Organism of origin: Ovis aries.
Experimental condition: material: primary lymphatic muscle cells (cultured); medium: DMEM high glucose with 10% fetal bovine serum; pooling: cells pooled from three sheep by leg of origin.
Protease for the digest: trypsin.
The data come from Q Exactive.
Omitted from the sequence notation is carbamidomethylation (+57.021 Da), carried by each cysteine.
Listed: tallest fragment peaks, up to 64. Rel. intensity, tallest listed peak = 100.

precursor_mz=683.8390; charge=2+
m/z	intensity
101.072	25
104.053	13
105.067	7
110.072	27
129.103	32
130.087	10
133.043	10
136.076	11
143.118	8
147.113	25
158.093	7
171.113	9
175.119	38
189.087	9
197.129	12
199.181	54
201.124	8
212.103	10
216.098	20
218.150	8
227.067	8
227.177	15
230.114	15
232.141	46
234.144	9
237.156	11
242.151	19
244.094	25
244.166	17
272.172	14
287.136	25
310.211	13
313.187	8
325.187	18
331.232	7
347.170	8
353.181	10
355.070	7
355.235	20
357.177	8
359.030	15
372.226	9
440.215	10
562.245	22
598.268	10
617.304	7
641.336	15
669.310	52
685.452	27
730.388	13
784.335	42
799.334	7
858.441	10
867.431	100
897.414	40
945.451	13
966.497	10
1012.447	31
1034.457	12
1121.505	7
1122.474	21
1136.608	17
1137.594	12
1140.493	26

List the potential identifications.
LIQDLDANHDGR
Conf.: confident, 99%

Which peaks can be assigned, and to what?
101.072 (Imm-Q) | 110.072 (Imm-H) | 158.093 (y1-NH3) | 175.119 (y1) | 199.181 (a2) | 216.098 (QD-CO internal) | 227.177 (b2) | 232.141 (y2) | 242.151 (IQ internal) | 244.094 (QD internal) | 347.170 (y3) | 355.235 (b3) | 357.177 (IQD internal) | 440.215 (y8-H2O++) | 562.245 (y10-NH3++) | 598.268 (y5) | 669.310 (y6) | 784.335 (y7) | 897.414 (y8) | 1012.447 (y9) | 1122.474 (y10-H2O) | 1140.493 (y10)
Probably co-isolated: TQGLVPEHVETR (2+), giving 230.114 (b2) | 287.136 (b3) | 641.336 (y5) | 867.431 (y7) | 966.497 (y8) | 1136.608 (y10)